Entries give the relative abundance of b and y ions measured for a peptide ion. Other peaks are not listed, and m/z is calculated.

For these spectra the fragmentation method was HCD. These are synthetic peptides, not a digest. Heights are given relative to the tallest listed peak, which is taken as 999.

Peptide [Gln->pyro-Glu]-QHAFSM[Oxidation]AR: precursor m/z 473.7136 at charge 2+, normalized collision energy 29
175.119/40 y1
246.156/50 y2
249.098/999 b2
320.135/549 b3
393.191/60 y3
418.198/30 y7 2+
467.204/100 b4
480.223/390 y4
554.236/30 b5
627.292/420 y5
698.329/470 y6
701.271/10 b6

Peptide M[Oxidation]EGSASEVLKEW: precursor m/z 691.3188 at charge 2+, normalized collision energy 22
205.097/260 y1
277.085/450 b2
334.107/100 b3
334.140/210 y2
421.139/170 b4
462.235/669 y3
492.176/130 b5
524.753/40 b10 2+
553.280/10 y10 2+
575.319/460 y4
579.208/70 b6
589.274/999 b11 2+
617.801/10 y11 2+
674.387/220 y5
708.250/140 b7
803.430/140 y6
807.319/280 b8
890.462/350 y7
920.403/330 b9
961.499/210 y8
1048.531/320 y9
1105.552/420 y10
1177.541/270 b11
1234.595/50 y11

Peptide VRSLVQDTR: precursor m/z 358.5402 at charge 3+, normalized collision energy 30
175.119/120 y1
228.650/10 b4 2+
256.177/70 b2
260.130/10 y4 2+
276.167/979 y2
343.209/260 b3
391.194/270 y3
456.293/999 b4
519.252/410 y4
555.361/270 b5
618.321/40 y5

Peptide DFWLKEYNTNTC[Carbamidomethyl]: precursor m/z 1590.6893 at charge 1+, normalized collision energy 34
179.048/20 y1
263.103/130 b2
280.096/20 y2
449.182/999 b3
495.187/10 y4
562.266/290 b4
690.361/40 b5
772.293/10 y6
819.404/490 b6
982.467/150 b7
1029.431/130 y8
1096.510/40 b8
1142.515/40 y9
1197.557/20 b9
1311.600/30 b10
1328.594/10 y10

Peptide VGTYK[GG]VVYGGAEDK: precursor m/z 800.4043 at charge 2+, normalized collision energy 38
147.113/190 y1
157.097/130 b2
258.145/210 b3
262.140/569 y2
391.182/150 y3
421.208/30 b4
462.219/140 y4
519.241/230 y5
576.262/819 y6
590.304/30 y10 2+
663.346/140 b5
739.326/999 y7
762.414/60 b6
838.394/699 y8
861.483/20 b7
937.463/619 y9
1179.600/160 y10
1342.664/30 y11

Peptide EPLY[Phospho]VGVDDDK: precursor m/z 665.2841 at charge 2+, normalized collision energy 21
147.113/90 y1
227.103/10 b2
262.140/60 y2
377.167/50 y3
492.194/350 y4
552.236/380 y9 2+
583.216/10 b4
591.262/100 y5
600.763/70 y10 2+
648.284/999 y6
747.352/769 y7
990.382/140 y8
1068.429/220 b9
1103.466/60 y9

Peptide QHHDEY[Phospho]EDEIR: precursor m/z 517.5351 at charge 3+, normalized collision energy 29
175.119/290 y1
266.125/20 b2
266.640/20 y4 2+
288.203/729 y2
324.130/60 b5 2+
403.184/60 b3
417.246/420 y3
445.645/30 b6 2+
452.676/20 y6 2+
517.197/300 y7 2+
518.211/100 b4
532.273/999 y4
574.711/20 y8 2+
643.240/140 y9 2+
647.253/20 b5
661.315/659 y5
711.770/140 y10 2+
904.345/370 y6
1033.387/50 y7
1148.414/70 y8